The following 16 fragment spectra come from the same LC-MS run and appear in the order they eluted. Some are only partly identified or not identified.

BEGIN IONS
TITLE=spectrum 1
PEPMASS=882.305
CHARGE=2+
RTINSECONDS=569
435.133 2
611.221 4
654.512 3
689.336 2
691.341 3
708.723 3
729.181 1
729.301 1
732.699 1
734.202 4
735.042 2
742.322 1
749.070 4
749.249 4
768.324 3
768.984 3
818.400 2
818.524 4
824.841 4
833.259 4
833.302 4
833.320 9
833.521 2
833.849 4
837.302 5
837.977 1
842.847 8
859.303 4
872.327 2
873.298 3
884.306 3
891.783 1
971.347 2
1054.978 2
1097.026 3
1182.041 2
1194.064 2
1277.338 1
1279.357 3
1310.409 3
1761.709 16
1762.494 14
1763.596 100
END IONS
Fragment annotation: b3 = 435.133 | prec-H3PO4++ = 833.302 | prec-H2O++ = 873.298 | y7 = 884.306 | y8 = 971.347 | b10 = 1277.338 | prec = 1763.596
Suggested sequence: [Gln->pyro-Glu]-QRS[Phospho]DQDSDS[Phospho]DQPSR (confidence 0.60) or [Gln->pyro-Glu]-QRS[Phospho]DQDS[Phospho]DSDQPSR (confidence 0.15) or [Gln->pyro-Glu]-QRS[Phospho]DQDSDSDQPS[Phospho]R (confidence 0.10)
The site of the modification is ambiguous.

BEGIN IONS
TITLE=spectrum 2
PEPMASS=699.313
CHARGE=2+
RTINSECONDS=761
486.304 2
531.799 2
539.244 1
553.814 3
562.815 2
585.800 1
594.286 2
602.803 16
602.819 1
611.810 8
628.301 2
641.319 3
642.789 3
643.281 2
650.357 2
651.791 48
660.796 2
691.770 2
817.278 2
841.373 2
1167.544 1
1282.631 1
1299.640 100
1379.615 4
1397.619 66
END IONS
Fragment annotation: b6-H2O = 539.244 | y12-H3PO4++ = 585.800 | b7 = 628.301 | y7 = 841.373 | y11 = 1167.544 | prec = 1397.619
Suggested sequence: [Acetyl]-STGPTAATGS[Phospho]NRR (confidence 0.60) or [Acetyl]-STGPTAAT[Phospho]GSNRR (confidence 0.30)
The site of the modification is ambiguous.

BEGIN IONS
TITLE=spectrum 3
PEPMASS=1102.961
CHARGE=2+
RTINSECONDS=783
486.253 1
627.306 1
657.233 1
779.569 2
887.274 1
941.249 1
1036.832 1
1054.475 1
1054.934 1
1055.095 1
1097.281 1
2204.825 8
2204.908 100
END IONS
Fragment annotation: b4 = 486.253 | prec = 2204.908
Suggested sequence: KVEEEGSPGDPDHEAS[Phospho]TQGR (confidence 0.25) or KVEEEGS[Phospho]PGDPDHEASTQGR (confidence 0.15) or KVEEEGSPGDPDHEAST[Phospho]QGR (confidence 0.15)
The site of the modification is ambiguous.

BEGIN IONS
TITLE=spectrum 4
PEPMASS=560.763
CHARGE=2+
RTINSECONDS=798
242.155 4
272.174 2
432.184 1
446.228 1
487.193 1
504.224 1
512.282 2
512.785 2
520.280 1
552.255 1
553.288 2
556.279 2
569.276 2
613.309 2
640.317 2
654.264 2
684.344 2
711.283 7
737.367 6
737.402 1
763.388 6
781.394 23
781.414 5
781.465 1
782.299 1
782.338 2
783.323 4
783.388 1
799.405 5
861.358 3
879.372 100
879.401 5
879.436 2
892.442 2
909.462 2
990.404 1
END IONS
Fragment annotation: y2 = 272.174 | y9++ = 504.224 | prec-NH3++ = 552.255 | y5-H3PO4 = 556.279 | y6-H3PO4 = 613.309 | y5 = 654.264 | y7-H3PO4 = 684.344 | y6 = 711.283 | y8-H3PO4 = 781.394 | y8-H2O = 861.358 | y8 = 879.372 | y9-H3PO4 = 909.462 | y9-NH3 = 990.404
Suggested sequence: IQPAGNTS[Phospho]PR (confidence 0.80) or IQPAGNT[Phospho]SPR (confidence 0.15)
The site of the modification is ambiguous.

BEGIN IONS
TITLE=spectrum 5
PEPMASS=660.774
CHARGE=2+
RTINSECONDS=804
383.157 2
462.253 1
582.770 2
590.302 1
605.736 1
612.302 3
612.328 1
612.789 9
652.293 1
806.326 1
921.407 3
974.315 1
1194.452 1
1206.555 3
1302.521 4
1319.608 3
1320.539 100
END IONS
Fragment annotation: y4 = 462.253 | b7 = 974.315 | prec = 1320.539
Suggested sequence: KNY[Phospho]EDEDSLK (confidence 0.60)

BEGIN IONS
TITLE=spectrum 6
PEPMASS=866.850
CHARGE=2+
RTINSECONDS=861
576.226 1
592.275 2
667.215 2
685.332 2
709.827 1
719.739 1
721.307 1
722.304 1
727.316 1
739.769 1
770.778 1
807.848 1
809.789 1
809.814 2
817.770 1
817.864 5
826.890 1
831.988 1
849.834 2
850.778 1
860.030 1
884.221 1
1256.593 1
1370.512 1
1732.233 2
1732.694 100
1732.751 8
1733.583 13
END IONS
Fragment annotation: y5-NH3 = 576.226 | y13-H3PO4++ = 709.827 | y7 = 721.307 | prec-H3PO4++ = 817.864 | b12 = 1370.512 | prec = 1732.694
Suggested sequence: SERTES[Phospho]LEAGDDESK (confidence 0.35) or SERT[Phospho]ESLEAGDDESK (confidence 0.15) or S[Phospho]ERTESLEAGDDESK (confidence 0.10)
The site of the modification is ambiguous.

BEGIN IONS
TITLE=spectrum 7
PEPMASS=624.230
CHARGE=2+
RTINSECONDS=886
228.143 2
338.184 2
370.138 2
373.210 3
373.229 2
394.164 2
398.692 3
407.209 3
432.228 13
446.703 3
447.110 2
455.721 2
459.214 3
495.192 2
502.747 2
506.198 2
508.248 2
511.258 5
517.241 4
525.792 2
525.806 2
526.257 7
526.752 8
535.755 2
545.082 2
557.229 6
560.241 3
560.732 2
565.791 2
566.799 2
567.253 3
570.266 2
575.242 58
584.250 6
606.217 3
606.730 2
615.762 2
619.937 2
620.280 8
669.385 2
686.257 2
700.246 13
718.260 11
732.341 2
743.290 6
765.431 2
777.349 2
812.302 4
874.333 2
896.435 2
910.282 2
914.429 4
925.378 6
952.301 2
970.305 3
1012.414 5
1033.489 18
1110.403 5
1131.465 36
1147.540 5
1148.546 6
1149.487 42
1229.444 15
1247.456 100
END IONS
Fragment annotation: b3 = 338.184 | b4-H3PO4 = 407.209 | y4 = 432.228 | prec-H3PO4++ = 575.242 | y6 = 686.257 | b7-H3PO4 = 718.260 | y7 = 743.290 | y8-H3PO4 = 812.302 | y8 = 910.282 | y9-H3PO4 = 925.378 | b9-H2O = 952.301 | b9 = 970.305 | y10-H3PO4 = 1012.414 | y10 = 1110.403 | prec = 1247.456
Suggested sequence: HSLS[Phospho]GSS[Phospho]PGMK (confidence 0.75) or HSLS[Phospho]GS[Phospho]SPGMK (confidence 0.20)
The site of the modification is ambiguous.

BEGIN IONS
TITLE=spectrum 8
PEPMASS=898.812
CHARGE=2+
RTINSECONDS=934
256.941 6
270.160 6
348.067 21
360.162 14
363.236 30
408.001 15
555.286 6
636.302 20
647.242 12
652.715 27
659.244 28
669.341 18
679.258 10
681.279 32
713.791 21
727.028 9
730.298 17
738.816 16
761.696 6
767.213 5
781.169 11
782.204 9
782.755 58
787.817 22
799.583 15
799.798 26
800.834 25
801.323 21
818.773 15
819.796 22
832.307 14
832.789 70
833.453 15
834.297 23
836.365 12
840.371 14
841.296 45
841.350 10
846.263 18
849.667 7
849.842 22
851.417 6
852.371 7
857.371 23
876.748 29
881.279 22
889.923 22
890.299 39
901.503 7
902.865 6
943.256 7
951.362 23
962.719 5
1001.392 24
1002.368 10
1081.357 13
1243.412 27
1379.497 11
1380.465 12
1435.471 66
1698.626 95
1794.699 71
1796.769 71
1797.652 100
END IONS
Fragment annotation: MEV internal = 360.162 | b11++ = 652.715 | y6 = 679.258 | b13++ = 782.755 | y14-NH3++ = 832.789 | y14++ = 841.296 | y7 = 846.263 | prec-NH3++ = 890.299 | b8 = 951.362 | b12 = 1435.471
Suggested sequence: DSSQHT[Phospho]KSS[Phospho]GEMEVD (confidence 0.65) or DSSQHT[Phospho]KS[Phospho]SGEMEVD (confidence 0.10) or DSS[Phospho]QHT[Phospho]KSSGEMEVD (confidence 0.05)
The site of the modification is ambiguous.

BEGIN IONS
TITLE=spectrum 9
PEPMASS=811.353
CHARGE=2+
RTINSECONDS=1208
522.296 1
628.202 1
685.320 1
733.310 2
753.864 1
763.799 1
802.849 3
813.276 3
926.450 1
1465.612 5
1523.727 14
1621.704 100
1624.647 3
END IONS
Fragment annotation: y4 = 522.296 | b7-H3PO4 = 685.320 | y12++ = 733.310 | prec-NH3++ = 802.849 | y8 = 926.450 | y12 = 1465.612 | prec = 1621.704
Suggested sequence: VGKEDS[Phospho]SSTEFVEK (confidence 0.75) or VGKEDSS[Phospho]STEFVEK (confidence 0.10)
The site of the modification is ambiguous.

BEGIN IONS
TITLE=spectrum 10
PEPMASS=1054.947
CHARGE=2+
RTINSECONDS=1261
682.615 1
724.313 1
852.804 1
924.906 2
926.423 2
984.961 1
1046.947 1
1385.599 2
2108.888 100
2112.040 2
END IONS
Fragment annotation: b6 = 724.313 | y13 = 1385.599 | prec = 2108.888
Suggested sequence: TC[Carbamidomethyl]PVHESPSGIDTSETS[Phospho]PK (confidence 0.25) or TC[Carbamidomethyl]PVHES[Phospho]PSGIDTSETSPK (confidence 0.15) or TC[Carbamidomethyl]PVHESPSGIDTS[Phospho]ETSPK (confidence 0.05)
The site of the modification is ambiguous.

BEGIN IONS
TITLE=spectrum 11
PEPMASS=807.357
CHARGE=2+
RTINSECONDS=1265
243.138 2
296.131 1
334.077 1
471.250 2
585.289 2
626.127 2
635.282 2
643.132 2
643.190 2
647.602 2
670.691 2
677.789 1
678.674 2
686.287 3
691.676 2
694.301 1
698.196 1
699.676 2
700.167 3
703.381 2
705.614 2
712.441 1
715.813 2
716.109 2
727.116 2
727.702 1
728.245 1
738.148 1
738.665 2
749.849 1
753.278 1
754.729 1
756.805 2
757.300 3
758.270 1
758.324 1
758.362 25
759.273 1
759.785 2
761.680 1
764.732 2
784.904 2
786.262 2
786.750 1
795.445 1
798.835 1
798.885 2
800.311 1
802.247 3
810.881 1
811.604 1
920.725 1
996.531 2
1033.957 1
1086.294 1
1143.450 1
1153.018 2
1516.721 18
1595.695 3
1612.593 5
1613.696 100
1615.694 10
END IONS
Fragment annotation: b2 = 243.138 | b4 = 471.250 | b5 = 585.289 | y11++ = 686.287 | prec-H3PO4++ = 758.362 | prec-NH3++ = 798.835 | y6 = 802.247 | y9 = 1143.450 | prec = 1613.696
Suggested sequence: IEIDNKVS[Phospho]DEEDK (confidence 0.90)

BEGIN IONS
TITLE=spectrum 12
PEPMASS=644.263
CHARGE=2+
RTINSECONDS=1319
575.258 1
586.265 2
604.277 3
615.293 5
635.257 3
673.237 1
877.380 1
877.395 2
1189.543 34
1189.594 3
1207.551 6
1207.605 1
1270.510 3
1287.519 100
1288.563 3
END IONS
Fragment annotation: b5-H3PO4 = 575.258 | y4 = 615.293 | prec-H2O++ = 635.257 | b5 = 673.237 | y6 = 877.380 | prec = 1287.519
Suggested sequence: S[Phospho]RSFDYNYR (confidence 0.45) or SRS[Phospho]FDYNYR (confidence 0.40)
The site of the modification is ambiguous.

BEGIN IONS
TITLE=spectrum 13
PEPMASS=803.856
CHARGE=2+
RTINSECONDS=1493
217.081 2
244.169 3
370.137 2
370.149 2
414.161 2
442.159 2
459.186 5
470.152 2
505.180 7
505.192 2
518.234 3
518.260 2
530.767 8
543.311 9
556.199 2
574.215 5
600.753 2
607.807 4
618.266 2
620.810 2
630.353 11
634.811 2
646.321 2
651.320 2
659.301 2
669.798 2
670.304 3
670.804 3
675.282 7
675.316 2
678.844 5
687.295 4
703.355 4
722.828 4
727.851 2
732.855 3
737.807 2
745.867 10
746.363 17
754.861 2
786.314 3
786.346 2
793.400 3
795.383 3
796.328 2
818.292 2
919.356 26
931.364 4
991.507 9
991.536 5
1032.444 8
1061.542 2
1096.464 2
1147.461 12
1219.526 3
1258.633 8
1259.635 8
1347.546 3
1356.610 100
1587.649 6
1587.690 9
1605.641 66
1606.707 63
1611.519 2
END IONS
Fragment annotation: y2 = 244.169 | b5-H3PO4 = 518.234 | y10-H3PO4++ = 530.767 | y5 = 543.311 | y6 = 630.353 | y12-H2O++ = 669.798 | y12-NH3++ = 670.304 | y12-NH3++ iso1 = 670.804 | prec-H3PO4++ = 754.861 | y7 = 793.400 | y9 = 991.507 | y12-H3PO4 = 1258.633 | y12-H3PO4 iso1 = 1259.635 | y12 = 1356.610 | prec = 1606.707
Suggested sequence: YSPTS[Phospho]PTYSPTTPK (confidence 0.95) or YSPT[Phospho]SPTYSPTTPK (confidence 0.05)
The site of the modification is ambiguous.

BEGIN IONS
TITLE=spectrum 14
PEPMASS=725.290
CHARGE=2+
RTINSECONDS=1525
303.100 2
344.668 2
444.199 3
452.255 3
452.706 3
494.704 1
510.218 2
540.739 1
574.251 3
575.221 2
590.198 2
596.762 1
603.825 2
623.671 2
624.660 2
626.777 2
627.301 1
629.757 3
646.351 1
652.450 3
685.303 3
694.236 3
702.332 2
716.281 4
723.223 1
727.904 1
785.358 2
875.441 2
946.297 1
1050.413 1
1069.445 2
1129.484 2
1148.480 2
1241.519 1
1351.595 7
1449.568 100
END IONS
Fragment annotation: b2 = 303.100 | y8++ = 574.251 | y9-H2O++ = 629.757 | prec-H2O++ = 716.281 | y8-H2O = 1129.484 | prec = 1449.568
Suggested sequence: [Acetyl]-MEEDTDY[Phospho]RIR (confidence 0.50) or [Acetyl]-MEEDT[Phospho]DYRIR (confidence 0.10)
The site of the modification is ambiguous.

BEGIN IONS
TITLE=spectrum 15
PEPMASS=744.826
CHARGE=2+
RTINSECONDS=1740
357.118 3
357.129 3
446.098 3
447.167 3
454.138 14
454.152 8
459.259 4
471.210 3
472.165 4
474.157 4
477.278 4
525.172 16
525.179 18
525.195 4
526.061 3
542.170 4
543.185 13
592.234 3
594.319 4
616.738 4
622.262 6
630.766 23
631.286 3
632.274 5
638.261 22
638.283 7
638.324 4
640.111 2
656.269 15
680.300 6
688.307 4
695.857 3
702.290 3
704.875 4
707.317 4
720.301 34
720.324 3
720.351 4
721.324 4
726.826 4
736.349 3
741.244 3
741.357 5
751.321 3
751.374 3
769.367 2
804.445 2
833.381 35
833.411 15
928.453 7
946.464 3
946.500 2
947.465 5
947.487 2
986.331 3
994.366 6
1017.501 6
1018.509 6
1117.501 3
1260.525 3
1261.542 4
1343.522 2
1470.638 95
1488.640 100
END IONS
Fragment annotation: Y[Phospho]SD internal = 446.098 | b3-H2O = 454.138 | y4-H2O = 459.259 | b4-H2O = 525.172 | b4 = 543.185 | y9-NH3++ = 622.262 | y9++ = 630.766 | b5-H2O = 638.261 | b5 = 656.269 | y10++ = 680.300 | y5-H2O = 702.290 | y5 = 720.301 | y6 = 833.381 | y7-H2O = 928.453 | y7 = 946.464 | b7-H2O = 994.366 | y8 = 1017.501 | y8 iso1 = 1018.509 | y9 = 1260.525 | prec = 1488.640
Suggested sequence: EVY[Phospho]ALLY[Phospho]SDKK (confidence 0.98)

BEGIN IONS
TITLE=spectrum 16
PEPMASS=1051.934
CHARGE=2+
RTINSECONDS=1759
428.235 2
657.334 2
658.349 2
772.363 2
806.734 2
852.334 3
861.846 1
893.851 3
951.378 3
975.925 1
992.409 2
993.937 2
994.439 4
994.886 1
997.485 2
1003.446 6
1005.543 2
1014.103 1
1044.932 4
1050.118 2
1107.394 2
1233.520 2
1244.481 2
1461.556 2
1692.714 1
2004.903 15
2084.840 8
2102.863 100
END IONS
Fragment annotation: b6 = 657.334 | b7 = 772.363 | y14++ = 852.334 | y10 = 1244.481 | b15 = 1692.714 | prec = 2102.863
Suggested sequence: NATLAWDSS[Phospho]HSSIQNS[Phospho]PK (confidence 0.30) or NATLAWDSSHS[Phospho]SIQNS[Phospho]PK (confidence 0.25) or NATLAWDSSHSS[Phospho]IQNS[Phospho]PK (confidence 0.25)
The site of the modification is ambiguous.

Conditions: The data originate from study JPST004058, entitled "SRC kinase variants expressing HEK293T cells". Taxonomy: Homo sapiens. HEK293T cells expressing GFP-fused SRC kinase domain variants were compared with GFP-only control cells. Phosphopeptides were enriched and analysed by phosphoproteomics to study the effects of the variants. The sample: strain: HEK293T; material: cell lysate; extract: TiO2 phosphopeptide enrichment. The sample was digested using trypsin.